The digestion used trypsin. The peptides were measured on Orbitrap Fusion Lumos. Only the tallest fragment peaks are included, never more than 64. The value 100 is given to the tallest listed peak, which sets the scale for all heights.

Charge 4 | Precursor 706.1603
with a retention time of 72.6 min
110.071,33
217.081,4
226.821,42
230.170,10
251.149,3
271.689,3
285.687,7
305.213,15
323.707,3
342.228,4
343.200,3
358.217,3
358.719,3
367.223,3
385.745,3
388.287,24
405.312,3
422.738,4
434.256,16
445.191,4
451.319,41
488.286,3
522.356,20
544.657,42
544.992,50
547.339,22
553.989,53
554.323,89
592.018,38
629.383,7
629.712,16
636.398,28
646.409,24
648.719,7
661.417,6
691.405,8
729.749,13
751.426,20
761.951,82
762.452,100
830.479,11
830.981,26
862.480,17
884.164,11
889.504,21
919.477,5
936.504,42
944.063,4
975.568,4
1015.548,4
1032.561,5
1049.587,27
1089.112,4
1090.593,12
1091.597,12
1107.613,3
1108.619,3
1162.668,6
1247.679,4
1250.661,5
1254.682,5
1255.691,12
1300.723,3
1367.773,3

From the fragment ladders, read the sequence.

Precursor m/z = 706.1603, charge = 4+, neutral mass = 2820.612 Da.

Stepping through the y ions from the C-terminus, beginning from water plus a proton (19.018):
y1 451.319: +432.301 = K(+304.21)
y2 522.356: +71.037 = A
y3 636.398: +114.042 = N
y4 751.426: +115.028 = D
y6 936.504: +185.078 = a mass that would fit A + N, or G + Q
y7 1049.587: +113.083 = L/I
y8 1162.668: +113.081 = L/I
What remains between the final y ion and the whole peptide (MH+)? 1658.95 = residues not identified by this step

b ladder, read from the N-terminal end, beginning with a proton (1.007):
b1 434.256: +433.249 = E with the terminal +304.21
b2 547.339: +113.083 = L/I
b3 646.409: +99.070 = V
b5 862.480: +216.071 = a mass that would fit D + T, or E + S
b6 975.568: +113.088 = L/I
b7 1090.593: +115.025 = D

Joining the ladders at b 1090.593 and y 1162.668: 569.37 = a mass that would fit H + K(+304.21)

Reading, N- to C-terminus: (tmtpro)-ELV[216.071 Da]LD[569.37 Da]LL[185.078 Da]DNAK(tmtpro) (unresolved stretches are given as masses). Any L could be I.

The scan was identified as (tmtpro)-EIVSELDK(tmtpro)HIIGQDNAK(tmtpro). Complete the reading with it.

Gap 216.071 -> SE (216.075)
Gap 569.37 -> K(tmtpro)H (569.361)
Gap 185.078 -> GQ (185.080)
Whole peptide: calculated 2820.617 Da, measured 2820.612.

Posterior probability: 99%
Fragment annotation: b8^2+ isotope 762.45 | b9^3+ isotope 554.32 | b8^2+ 761.95 | b9^3+ 553.99 | y6 936.50 | y1 451.32 | imm. H 110.07 | y3 636.40 | y7 1049.59 | b3 646.41 | b2 547.34 | y4 751.43 | y2 522.36 | b5 862.48 | b1 434.26 | intact tag 305.21 | b7 isotope 1091.60 | b7 1090.59 | b9^2+ 830.48 | b11^3+ 629.38 | y8 1162.67 | LDK(tmtpro) internal 661.42 | y6-NH3 919.48 | y7-NH3 1032.56 | b6 975.57 | SELD internal 445.19 | SE internal 217.08 | HI internal 251.15